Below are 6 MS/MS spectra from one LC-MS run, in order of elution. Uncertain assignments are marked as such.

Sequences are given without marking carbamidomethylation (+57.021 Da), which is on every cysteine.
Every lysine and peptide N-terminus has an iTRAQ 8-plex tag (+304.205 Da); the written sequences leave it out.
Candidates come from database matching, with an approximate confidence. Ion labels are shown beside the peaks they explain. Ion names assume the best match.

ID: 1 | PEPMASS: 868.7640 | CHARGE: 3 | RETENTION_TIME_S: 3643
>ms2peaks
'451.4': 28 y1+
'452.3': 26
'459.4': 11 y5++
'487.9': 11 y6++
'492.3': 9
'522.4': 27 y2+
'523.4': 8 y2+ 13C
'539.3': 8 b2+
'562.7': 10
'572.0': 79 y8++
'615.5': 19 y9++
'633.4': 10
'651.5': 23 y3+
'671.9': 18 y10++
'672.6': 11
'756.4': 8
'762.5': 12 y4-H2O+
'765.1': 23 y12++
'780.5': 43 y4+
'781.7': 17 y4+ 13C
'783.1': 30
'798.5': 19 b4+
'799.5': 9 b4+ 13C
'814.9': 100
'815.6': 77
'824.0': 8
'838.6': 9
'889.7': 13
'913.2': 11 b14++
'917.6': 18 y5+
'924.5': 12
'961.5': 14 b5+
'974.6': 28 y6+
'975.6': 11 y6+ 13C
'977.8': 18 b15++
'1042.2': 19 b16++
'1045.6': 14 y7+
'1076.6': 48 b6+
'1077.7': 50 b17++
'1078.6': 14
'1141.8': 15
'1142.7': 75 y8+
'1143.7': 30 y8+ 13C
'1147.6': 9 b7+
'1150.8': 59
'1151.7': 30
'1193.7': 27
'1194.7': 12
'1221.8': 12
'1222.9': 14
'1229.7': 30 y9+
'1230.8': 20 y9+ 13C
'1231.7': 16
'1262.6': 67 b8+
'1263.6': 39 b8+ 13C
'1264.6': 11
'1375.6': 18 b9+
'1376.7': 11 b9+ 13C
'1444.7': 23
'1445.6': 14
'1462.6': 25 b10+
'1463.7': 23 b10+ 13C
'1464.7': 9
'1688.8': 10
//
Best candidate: FSGW(+15.99)YDADLSPAGHEEAK
Conf.: 70%
Next best: none

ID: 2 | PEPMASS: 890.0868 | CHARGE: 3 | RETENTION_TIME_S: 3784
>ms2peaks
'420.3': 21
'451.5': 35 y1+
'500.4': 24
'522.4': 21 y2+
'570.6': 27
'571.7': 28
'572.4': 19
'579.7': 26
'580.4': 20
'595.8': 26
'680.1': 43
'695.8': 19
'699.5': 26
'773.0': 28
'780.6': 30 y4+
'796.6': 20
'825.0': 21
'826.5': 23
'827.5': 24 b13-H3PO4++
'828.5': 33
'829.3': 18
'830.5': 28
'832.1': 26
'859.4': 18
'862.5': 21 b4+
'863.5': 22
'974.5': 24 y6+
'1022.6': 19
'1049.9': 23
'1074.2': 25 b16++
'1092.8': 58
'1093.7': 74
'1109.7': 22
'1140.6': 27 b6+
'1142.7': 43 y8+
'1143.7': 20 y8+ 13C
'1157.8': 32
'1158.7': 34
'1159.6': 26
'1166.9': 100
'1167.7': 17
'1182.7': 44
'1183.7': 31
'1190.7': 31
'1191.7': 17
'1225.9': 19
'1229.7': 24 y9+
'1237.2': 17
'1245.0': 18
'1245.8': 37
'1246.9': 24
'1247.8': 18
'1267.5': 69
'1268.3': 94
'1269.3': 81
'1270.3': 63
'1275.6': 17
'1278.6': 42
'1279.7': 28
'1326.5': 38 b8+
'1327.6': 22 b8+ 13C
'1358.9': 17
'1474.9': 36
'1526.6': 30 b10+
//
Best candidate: FS(+79.97)GWYDADLSPAGHEEAK
Conf.: 60%
Next best: FSGWYDADLS(+79.97)PAGHEEAK 10%

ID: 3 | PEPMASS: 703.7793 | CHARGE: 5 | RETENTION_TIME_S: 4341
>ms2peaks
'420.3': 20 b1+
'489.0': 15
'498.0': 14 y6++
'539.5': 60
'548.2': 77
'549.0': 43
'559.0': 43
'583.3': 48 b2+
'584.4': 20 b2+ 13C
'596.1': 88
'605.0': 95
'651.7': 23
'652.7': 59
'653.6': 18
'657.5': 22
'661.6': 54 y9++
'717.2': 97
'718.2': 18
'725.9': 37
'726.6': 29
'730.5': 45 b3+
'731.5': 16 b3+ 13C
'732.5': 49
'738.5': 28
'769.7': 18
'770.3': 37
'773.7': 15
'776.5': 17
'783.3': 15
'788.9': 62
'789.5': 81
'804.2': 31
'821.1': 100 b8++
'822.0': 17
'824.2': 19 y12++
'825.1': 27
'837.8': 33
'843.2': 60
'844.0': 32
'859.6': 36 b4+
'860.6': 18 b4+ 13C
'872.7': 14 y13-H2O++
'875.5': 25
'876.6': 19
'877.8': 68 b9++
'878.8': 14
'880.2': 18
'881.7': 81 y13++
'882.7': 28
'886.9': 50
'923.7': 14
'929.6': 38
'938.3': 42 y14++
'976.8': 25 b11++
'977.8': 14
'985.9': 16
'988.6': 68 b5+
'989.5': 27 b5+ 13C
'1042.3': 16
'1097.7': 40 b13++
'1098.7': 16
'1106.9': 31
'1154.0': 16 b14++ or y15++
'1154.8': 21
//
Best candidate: DYFEEYGKIDT(-18.01)IEIITDRQSGK
Conf.: 30%
Next best: DYFEEYGKIDTIE(-18.01)IITDRQSGK 20%; DYFEEYGKIDTIEIITDRQS(-18.01)GK 10%; DYFEEYGKIDTIEIIT(-18.01)DRQSGK 10%

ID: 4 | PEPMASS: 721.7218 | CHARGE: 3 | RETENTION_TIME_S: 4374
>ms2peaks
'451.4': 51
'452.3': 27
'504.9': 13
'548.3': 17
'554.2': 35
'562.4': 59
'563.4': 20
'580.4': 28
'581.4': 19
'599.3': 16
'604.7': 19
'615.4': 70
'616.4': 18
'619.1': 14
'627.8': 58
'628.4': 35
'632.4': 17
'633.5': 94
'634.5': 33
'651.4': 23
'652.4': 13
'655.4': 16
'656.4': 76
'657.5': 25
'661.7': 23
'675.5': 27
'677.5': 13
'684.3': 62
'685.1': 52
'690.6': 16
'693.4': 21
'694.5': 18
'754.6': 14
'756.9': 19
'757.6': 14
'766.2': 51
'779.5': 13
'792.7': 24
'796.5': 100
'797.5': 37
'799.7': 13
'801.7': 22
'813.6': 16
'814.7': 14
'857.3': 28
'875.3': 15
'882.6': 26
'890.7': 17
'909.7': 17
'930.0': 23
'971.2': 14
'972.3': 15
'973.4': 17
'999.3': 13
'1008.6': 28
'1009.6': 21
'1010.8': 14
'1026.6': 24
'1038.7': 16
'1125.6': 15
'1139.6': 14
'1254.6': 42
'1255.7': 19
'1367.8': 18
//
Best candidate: no reliable match

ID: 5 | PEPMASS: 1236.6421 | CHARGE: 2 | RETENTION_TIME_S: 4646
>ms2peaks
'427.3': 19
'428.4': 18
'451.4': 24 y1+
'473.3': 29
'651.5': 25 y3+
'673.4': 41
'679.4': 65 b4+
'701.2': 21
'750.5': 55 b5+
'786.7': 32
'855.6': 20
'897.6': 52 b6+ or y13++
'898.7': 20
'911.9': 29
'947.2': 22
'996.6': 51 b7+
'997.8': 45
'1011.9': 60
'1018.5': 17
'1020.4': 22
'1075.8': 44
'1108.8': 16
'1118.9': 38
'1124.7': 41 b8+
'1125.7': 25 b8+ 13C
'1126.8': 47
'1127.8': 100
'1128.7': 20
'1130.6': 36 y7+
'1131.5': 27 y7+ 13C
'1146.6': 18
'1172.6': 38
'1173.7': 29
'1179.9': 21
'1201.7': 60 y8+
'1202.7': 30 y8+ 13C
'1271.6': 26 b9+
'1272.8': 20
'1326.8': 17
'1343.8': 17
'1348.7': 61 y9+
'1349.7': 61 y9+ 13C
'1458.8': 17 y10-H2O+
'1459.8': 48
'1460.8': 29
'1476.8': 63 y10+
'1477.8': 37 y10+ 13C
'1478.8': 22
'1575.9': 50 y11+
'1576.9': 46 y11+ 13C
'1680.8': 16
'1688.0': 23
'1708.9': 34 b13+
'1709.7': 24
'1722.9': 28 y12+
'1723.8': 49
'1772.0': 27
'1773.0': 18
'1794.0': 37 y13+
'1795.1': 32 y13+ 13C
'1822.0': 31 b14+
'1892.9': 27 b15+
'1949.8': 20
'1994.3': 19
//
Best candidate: STGEAFVQFASQEIAEK and a sodium ion in place of a proton (+21.982 Da), position not fixed by the fragments
Conf.: 90%
Next best: none

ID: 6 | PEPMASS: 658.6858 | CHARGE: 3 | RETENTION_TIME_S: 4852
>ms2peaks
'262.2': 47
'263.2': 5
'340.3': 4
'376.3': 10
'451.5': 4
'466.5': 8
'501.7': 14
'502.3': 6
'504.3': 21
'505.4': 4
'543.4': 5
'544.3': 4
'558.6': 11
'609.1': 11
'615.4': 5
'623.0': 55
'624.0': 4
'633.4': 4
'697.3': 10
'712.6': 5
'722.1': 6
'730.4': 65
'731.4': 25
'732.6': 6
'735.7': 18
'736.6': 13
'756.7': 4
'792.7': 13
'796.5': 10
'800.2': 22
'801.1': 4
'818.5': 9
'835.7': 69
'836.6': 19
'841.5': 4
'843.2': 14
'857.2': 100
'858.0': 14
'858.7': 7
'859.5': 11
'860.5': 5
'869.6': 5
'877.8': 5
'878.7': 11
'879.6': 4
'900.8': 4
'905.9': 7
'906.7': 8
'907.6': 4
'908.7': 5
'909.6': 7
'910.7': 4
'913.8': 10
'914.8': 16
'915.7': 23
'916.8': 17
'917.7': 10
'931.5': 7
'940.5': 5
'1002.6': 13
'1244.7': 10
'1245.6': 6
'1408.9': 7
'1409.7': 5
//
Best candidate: not identified

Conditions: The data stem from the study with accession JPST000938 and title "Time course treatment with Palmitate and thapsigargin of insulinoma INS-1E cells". Taxonomy: Rattus rattus. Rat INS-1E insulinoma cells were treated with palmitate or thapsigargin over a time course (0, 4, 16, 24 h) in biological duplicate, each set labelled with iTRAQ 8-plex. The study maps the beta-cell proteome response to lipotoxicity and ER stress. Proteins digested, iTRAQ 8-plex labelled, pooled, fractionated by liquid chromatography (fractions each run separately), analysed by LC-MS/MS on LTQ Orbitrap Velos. Sample details: material: INS-1E insulinoma cells; strain: INS-1E. Proteolysis: trypsin. The spectra come from LTQ Orbitrap Velos, and fragmentation was by CID. Fragments were measured at unit resolution, so match them within 0.5 m/z.